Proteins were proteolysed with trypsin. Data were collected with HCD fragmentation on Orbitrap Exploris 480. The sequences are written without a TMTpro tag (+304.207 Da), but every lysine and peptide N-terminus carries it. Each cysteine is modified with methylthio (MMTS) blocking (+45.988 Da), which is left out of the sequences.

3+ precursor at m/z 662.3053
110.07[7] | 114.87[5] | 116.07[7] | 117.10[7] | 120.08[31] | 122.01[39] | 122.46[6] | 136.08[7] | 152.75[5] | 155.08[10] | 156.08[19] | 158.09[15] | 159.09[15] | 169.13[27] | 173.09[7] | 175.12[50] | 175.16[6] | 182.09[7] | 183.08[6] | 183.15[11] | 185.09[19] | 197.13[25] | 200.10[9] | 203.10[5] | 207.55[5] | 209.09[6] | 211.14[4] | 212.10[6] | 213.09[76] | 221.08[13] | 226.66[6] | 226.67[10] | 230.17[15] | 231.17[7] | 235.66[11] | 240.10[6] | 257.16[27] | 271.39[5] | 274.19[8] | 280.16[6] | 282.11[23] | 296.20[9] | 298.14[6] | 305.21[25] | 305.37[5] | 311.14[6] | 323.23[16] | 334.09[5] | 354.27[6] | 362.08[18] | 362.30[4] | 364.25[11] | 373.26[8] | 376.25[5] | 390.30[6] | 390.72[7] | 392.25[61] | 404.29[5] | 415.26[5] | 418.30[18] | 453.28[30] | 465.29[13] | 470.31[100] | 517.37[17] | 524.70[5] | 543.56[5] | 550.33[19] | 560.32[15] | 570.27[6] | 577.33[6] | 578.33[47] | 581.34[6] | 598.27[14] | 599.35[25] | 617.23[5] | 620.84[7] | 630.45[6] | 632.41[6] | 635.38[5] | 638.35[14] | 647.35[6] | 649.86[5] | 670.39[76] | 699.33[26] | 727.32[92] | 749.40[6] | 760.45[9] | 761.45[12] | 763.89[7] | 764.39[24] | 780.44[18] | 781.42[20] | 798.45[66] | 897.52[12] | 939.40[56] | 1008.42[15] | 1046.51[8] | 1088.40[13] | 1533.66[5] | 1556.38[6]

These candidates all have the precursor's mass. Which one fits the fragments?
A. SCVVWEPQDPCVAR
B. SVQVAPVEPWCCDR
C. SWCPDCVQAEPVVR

Answer C: SWCPDCVQAEPVVR.

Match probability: 0.99
Peaks accounted for: y1 (175.12), y2 (274.19), y3 (373.26), y4 (470.31), y4++ (235.66), y5 (599.35), y6 (670.39), y7 (798.45), y8 (897.52), y9 (1046.51), b1 (392.25), b2 (578.33), b3 (727.32), b5 (939.40), b6 (1088.40), y1-NH3 (158.09), y2-NH3 (257.16), y4-NH3 (453.28), y5-H2O (581.34), y7-H2O (780.44), y7-NH3 (781.42), y7-H2O++ (390.72), b2-H2O (560.32), a1 (364.25), a2 (550.33), a3 (699.33), internal-PV-CO (169.13), internal-PD-CO (185.09), internal-PV (197.13), internal-QA (200.10), internal-PD (213.09), internal-PVV (296.20), internal-AEP (298.14), internal-CPD (362.08), imm W (159.09), whole tag (305.21)